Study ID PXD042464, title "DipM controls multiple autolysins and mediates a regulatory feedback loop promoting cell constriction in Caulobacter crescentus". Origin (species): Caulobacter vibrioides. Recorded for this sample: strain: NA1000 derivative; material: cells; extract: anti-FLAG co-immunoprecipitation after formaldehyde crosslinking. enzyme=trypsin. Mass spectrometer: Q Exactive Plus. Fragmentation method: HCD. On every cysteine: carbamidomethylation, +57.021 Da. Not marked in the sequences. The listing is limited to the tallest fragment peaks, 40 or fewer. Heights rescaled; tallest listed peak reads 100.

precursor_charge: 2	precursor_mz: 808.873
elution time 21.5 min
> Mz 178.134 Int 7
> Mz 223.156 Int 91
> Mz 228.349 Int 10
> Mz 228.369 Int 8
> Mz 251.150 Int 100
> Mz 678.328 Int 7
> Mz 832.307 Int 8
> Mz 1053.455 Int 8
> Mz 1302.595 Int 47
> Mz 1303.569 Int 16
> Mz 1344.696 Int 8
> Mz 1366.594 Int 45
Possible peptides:
- HLPTDYPDM[+15.9949]GAVER (low)
Precursor neutral mass: 1615.731 Da
Annotated peaks:
a2 223.156
b2 251.150
y6 678.328
y9 1053.455
y12-CH4SO 1302.595
y12 1366.594